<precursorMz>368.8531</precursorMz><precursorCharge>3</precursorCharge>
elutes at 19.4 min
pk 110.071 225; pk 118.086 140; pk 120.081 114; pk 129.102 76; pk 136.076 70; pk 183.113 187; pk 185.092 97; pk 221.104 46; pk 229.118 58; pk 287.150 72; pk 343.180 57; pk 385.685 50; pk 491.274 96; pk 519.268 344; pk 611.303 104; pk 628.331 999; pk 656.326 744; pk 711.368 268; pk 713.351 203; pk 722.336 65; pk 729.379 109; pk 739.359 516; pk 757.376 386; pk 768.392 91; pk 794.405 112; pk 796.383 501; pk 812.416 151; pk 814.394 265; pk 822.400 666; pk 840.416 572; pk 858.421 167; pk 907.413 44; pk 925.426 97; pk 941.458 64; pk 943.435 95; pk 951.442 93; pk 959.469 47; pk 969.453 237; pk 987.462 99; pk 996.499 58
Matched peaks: imm. H (110.07), y1 (118.09), imm. F (120.08), y2-H2O (229.12), b2-NH3 (287.15), a4 (491.27), b4 (519.27), a5 (628.33), b5 (656.33), a6 (729.38), b6-H2O (739.36), b6 (757.38), b7-H2O (840.42), b7 (858.42), a8 (959.47), b8-H2O (969.45), b8 (987.46)
First choice: FRSQHTTEV
Match confidence: secure
Modifications: none
Chemical formula: C47H73N15O16
Matched intensity: 59%
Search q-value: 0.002
From protein: Integrin alpha-4 (ITGA4, P13612)
Protein positions: 260-268
Protein's organism: Homo sapiens
Measured neutral mass: 1103.537 Da
Residues whose order the peaks leave open: F1-Q4

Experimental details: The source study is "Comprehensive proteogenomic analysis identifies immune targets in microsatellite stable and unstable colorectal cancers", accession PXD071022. This one is from Homo sapiens. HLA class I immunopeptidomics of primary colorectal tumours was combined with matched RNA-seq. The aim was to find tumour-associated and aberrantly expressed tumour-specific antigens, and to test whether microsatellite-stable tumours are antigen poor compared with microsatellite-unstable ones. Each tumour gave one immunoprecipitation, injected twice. The peptides were not produced by a protease digestion step. Mass spectrometer used: Orbitrap Ascend.